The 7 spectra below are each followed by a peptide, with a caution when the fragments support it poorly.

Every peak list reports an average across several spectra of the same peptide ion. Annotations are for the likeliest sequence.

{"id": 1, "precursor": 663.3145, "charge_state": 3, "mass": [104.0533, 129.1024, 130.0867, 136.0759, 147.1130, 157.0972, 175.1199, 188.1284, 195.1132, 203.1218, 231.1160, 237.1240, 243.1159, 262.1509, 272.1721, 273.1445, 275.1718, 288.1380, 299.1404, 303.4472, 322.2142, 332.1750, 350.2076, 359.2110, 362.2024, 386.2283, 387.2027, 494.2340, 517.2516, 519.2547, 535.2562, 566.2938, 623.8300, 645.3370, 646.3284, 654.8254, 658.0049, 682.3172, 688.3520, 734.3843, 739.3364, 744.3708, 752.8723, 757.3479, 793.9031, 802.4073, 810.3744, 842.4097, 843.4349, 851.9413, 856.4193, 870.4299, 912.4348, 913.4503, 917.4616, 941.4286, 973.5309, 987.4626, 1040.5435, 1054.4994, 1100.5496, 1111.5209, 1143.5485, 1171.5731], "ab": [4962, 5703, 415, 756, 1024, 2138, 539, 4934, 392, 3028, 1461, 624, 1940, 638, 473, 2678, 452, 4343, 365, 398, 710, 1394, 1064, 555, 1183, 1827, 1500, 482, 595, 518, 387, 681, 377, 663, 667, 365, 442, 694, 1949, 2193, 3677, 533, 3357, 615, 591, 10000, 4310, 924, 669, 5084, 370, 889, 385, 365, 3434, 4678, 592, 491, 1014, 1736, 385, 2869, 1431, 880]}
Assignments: {"175.1199": "y1", "262.1509": "y2", "519.2547": "y4", "682.3172": "y5", "739.3364": "y6", "810.3744": "y7", "1054.4994": "y9", "1111.5209": "y10", "104.0533": "imm. M", "136.0759": "imm. Y"}
Interpretation: NESNYRLGLMAGYQESR (0.99)
Mods: none | Elemental formula: C83H130N26O29S | Intensity explained: 20%

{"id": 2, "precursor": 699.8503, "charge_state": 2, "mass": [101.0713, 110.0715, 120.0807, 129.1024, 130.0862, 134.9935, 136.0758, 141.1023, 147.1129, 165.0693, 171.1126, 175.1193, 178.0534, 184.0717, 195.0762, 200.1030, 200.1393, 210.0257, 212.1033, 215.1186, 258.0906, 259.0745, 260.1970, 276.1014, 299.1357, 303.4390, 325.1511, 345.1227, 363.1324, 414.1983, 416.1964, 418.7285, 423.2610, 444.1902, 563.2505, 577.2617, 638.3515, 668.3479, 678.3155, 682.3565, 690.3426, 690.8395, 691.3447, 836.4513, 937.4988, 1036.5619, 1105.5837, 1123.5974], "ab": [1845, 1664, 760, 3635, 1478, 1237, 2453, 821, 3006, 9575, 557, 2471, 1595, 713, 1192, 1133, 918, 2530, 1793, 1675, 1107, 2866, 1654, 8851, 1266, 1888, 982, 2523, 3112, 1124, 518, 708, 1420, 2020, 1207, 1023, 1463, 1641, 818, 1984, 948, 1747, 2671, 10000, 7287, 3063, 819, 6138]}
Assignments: {"147.1129": "y1", "260.1970": "y2", "423.2610": "y3", "638.3515": "y5", "836.4513": "y7", "418.7285": "y7++", "937.4988": "y8", "1036.5619": "y9", "1123.5974": "y10", "276.1014": "b2", "363.1324": "b3", "563.2505": "b5", "129.1024": "y1-H2O", "130.0862": "y1-NH3", "1105.5837": "y10-H2O", "212.1033": "b2-CH4SO", "258.0906": "b2-H2O", "259.0745": "b2-NH3", "299.1357": "b3-CH4SO", "345.1227": "b3-H2O", "444.1902": "b4-H2O", "690.8395": "precursor-H2O++", "414.1983": "int(PTSQ)", "577.2617": "int(PTSQY)", "690.3426": "int(PTSQYL)", "101.0713": "imm. Q", "136.0758": "imm. Y", "691.3447": "precursor-H2O++ isotope"}
Interpretation: M[Oxidation]QSVTPTSQYLK (0.99)
Mods: oxidation on M1 | Elemental formula: C60H99N15O21S | Intensity explained: 69%

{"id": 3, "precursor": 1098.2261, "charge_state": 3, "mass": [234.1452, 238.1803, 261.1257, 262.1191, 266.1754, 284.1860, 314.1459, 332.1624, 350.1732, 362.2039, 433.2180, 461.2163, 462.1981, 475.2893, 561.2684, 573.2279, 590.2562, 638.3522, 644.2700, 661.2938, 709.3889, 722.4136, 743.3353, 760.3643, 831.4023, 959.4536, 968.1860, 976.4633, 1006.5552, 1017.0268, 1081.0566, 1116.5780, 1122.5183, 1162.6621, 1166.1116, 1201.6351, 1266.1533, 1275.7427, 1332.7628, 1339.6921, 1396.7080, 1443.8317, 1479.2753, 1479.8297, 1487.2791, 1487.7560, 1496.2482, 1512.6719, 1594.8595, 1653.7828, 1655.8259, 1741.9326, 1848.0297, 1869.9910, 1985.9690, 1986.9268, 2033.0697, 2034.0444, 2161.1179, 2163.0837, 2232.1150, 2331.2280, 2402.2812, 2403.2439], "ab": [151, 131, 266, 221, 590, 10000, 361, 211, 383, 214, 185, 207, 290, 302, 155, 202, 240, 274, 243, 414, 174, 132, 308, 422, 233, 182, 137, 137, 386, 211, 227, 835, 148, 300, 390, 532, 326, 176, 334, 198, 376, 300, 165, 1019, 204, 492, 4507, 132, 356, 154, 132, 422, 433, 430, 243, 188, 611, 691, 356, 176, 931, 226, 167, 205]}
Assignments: {"234.1452": "y2", "362.2039": "y3", "475.2893": "y4", "638.3522": "y5", "709.3889": "y6", "1006.5552": "y9", "1162.6621": "y10", "1275.7427": "y11", "1332.7628": "y12", "1479.8297": "y13", "1594.8595": "y14", "1741.9326": "y15", "1869.9910": "y16", "2033.0697": "y17", "1017.0268": "y17++", "2161.1179": "y18", "1081.0566": "y18++", "1116.5780": "y19++", "2331.2280": "y20", "1166.1116": "y20++", "2034.0444": "y17 isotope"}
Interpretation: NKTQN[Deamidated]FEVVAQYQFDFGLRPSIAYLQSK (0.60); or N[Deamidated]KTQNFEVVAQYQFDFGLRPSIAYLQSK (0.40)

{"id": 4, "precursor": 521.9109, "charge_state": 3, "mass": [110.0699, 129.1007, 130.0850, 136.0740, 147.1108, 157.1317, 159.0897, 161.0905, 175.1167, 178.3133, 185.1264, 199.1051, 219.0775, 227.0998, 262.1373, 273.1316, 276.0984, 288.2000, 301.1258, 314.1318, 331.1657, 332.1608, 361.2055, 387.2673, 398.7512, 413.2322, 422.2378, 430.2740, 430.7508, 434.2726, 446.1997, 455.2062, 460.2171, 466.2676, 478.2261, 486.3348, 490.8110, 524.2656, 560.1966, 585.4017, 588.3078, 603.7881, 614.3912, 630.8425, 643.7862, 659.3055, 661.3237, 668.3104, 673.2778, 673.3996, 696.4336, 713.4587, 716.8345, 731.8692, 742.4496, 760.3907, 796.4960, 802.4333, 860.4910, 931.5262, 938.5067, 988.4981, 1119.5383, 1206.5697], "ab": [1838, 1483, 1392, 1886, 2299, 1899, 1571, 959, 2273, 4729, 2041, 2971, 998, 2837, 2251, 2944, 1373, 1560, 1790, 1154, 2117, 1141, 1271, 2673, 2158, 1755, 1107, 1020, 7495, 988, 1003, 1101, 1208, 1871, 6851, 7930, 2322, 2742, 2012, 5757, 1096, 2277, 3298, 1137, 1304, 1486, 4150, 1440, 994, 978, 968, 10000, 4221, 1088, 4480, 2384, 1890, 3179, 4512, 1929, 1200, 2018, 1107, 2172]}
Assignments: {"147.1108": "y1", "262.1373": "y2", "361.2055": "y3", "524.2656": "y4", "661.3237": "y5", "331.1657": "y5++", "760.3907": "y6", "988.4981": "y8", "1119.5383": "y9", "1206.5697": "y10", "603.7881": "y10++", "668.3104": "y11++", "716.8345": "y12++", "478.2261": "y12+++", "129.1007": "y1-H2O", "130.0850": "y1-NH3", "659.3055": "y11-H2O++", "314.1318": "int(PES)", "560.1966": "int(PESMD)", "673.2778": "int(PESMDI)", "110.0699": "imm. H", "136.0740": "imm. Y"}
Interpretation: MPESMDIVHYVDK (0.99)
Mods: none | Elemental formula: C68H106N16O22S2 | Intensity explained: 32%

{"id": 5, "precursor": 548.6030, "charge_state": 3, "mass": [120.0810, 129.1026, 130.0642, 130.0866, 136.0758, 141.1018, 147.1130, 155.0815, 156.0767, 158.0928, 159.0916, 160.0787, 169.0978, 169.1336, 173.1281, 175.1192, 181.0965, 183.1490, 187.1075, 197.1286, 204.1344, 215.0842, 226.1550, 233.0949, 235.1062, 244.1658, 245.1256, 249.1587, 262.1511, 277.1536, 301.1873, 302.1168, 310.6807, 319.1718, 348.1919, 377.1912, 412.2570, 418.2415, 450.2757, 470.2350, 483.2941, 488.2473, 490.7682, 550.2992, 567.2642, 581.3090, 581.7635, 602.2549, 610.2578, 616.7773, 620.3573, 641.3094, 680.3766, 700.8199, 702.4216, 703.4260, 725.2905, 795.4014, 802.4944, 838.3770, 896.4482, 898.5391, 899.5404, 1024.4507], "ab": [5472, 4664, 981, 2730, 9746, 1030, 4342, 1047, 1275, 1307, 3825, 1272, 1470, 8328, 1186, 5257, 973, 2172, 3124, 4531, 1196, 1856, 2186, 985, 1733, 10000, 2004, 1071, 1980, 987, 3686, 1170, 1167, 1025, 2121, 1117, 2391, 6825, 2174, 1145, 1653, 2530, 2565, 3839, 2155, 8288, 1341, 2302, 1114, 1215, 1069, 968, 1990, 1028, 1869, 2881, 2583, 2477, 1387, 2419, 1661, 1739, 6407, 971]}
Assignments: {"175.1192": "y1", "262.1511": "y2", "418.2415": "y4", "581.3090": "y5", "680.3766": "y6", "795.4014": "y7", "896.4482": "y8", "233.0949": "b2", "158.0928": "y1-NH3", "245.1256": "y2-NH3", "215.0842": "b2-H2O", "302.1168": "b3-H2O", "136.0758": "imm. Y"}
Interpretation: MTSISEVTDVYGVSR (0.99)
Mods: none | Elemental formula: C69H114N18O26S | Intensity explained: 27%

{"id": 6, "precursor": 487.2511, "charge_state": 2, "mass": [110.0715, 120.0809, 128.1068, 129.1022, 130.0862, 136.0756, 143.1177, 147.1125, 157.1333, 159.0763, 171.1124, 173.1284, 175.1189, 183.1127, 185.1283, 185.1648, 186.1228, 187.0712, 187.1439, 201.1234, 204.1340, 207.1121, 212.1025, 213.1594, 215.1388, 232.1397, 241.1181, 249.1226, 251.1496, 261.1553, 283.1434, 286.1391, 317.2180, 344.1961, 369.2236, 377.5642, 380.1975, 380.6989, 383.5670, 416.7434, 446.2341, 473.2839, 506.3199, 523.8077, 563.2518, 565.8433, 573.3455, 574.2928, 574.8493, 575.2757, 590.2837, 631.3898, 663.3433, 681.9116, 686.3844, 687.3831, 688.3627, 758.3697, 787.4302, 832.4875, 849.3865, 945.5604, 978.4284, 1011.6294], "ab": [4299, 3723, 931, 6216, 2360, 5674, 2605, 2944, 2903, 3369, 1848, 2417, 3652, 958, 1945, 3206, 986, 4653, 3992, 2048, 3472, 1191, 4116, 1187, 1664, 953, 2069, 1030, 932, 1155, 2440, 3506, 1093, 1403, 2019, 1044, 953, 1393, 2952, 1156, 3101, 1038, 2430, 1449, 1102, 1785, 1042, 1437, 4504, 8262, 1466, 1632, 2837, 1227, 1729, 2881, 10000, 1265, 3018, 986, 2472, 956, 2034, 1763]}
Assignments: {"175.1189": "y1", "446.2341": "y4", "575.2757": "y5", "688.3627": "y6", "787.4302": "y7", "187.0712": "b2", "286.1391": "b3", "159.0763": "a2"}
Interpretation: N[Deamidated]AVIEAAER (0.99)
Mods: deamidation on N1 | Elemental formula: C40H68N12O16 | Intensity explained: 25%

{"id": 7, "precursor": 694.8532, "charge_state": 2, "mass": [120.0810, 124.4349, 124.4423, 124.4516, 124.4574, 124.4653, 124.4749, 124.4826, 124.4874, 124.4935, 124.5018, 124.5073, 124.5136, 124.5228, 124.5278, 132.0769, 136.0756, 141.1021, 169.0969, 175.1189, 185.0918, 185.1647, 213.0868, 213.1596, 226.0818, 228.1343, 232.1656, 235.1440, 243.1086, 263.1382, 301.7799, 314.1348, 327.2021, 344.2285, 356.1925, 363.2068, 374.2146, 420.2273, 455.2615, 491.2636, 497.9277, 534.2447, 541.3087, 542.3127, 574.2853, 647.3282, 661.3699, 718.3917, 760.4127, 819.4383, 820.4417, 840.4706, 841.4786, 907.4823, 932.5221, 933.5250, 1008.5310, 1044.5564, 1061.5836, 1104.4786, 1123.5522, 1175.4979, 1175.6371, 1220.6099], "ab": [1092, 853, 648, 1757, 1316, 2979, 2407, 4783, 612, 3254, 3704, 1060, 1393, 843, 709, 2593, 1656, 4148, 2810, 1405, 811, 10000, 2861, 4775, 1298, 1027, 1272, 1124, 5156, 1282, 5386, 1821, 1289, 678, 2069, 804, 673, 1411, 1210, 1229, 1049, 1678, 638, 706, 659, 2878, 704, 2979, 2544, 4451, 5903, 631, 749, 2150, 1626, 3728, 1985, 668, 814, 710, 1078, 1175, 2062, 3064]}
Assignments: {"175.1189": "y1", "374.2146": "y3", "534.2447": "y4", "647.3282": "y5", "760.4127": "y6", "907.4823": "y7", "1008.5310": "y8", "1123.5522": "y9", "1220.6099": "y10", "169.0969": "b2", "141.1021": "a2", "120.0810": "imm. F"}
Interpretation: PAPDTFLLC[Carbamidomethyl]AQR (0.99)
Mods: carbamidomethylation on C9 | Elemental formula: C61H97N17O18S | Intensity explained: 19%

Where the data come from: Sample origin: Escherichia coli. How were the ions fragmented? By HCD.